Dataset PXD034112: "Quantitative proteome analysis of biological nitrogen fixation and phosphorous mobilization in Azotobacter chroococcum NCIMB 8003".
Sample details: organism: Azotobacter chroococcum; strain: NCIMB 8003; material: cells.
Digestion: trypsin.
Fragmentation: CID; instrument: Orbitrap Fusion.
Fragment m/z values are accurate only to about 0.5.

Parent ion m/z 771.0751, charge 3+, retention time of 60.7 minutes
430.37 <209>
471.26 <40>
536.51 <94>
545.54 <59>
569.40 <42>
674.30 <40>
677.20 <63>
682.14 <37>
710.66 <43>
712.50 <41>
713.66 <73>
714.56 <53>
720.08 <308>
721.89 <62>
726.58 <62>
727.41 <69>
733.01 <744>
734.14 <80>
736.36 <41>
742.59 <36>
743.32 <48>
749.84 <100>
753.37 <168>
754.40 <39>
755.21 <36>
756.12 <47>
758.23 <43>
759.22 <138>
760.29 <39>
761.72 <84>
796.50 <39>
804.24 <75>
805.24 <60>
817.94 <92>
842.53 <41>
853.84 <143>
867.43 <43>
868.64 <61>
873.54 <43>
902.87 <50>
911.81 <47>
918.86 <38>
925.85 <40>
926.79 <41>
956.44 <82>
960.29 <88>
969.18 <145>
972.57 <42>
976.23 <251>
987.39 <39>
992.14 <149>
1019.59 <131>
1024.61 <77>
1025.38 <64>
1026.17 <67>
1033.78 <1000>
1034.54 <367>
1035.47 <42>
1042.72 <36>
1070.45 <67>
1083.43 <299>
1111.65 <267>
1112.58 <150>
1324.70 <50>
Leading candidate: DGRFVERIGFFNPVASGSEVK
Probability correct: 0.99
Modifications: none
Calculated monoisotopic mass: 2310.1757 Da
Precursor error: +12.0 ppm
Backbone bonds with an ion: 10 of 20
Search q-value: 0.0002
Fragment ions:
y7: 677.20
b12++: 720.08
y14++: 726.58
y20+++: 733.01
b14++: 817.94
b7-H2O: 842.53
b15++: 853.84
y9: 873.54
b8-NH3: 956.44
b18++: 969.18
y10: 987.39
y18++: 992.14
b19++: 1033.78
b20++: 1083.43
b11: 1324.70